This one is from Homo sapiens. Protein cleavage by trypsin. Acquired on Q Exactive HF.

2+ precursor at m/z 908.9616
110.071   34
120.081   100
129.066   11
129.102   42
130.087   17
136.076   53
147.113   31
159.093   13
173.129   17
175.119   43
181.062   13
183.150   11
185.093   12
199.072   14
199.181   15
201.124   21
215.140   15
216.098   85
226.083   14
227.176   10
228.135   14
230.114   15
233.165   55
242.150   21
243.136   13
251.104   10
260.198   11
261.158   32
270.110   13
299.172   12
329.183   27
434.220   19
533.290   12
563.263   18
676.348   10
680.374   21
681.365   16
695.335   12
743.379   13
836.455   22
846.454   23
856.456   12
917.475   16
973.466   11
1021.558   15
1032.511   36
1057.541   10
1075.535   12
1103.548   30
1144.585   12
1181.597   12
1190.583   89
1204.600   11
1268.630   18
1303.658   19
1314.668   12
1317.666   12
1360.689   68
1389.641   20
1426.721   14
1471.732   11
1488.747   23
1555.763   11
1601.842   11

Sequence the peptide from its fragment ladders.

Precursor: m/z 908.9616; charge: 2+; neutral mass: 1815.909 Da.

y ladder, read from the C-terminal end, beginning with water plus a proton (19.018):
y1 175.119: +156.101 = R
y3 434.220: +259.101 = perhaps C(+57.02) + V, or M + Q (order unknown)
y4 563.263: +129.043 = E
y5 676.348: +113.085 = L/I
y7 846.454: +170.106 = perhaps A + V, or G + L/I (order unknown)
y8 917.475: +71.021 = A
y9 1032.511: +115.036 = a mass that would fit D
y10 1103.548: +71.037 = A
y11 1190.583: +87.035 = S
y12 1303.658: +113.075 = L/I
y13 1360.689: +57.031 = G
y14 1488.747: +128.058 = Q
y15 1601.842: +113.095 = L/I
Mass difference, last y ion to MH+: 215.07 = perhaps N + T, or Q + S (order unknown)

b series, N-terminal end first, starting from the mass of a proton (1.007):
b2 216.098: +215.091 = perhaps N + T, or Q + S (order unknown)
b3 329.183: +113.085 = L/I

Reading, N- to C-terminus: <gap 215.091>LQGLSA<gap 115.036>A<gap 170.106>LE<gap 259.101>R (unresolved stretches are given as masses). Each L may be isoleucine.

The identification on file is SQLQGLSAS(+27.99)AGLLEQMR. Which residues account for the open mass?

215.091 = SQ (calculated 215.091)
115.036 = S(+27.99) (calculated 115.027)
170.106 = GL (calculated 170.106)
259.101 = QM (calculated 259.099)
Whole peptide: calculated 1815.915 Da, measured 1815.909.

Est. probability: 90%
Peaks accounted for: 175.119 = y1, 434.220 = y3, 563.263 = y4, 676.348 = y5, 846.454 = y7, 917.475 = y8, 1032.511 = y9, 1103.548 = y10, 1190.583 = y11, 1303.658 = y12, 1360.689 = y13, 1488.747 = y14, 1601.842 = y15, 216.098 = b2, 329.183 = b3, 1471.732 = y14-NH3, 856.456 = y16-H2O++, 199.072 = b2-NH3, 242.150 = AGL internal, 299.172 = LQG internal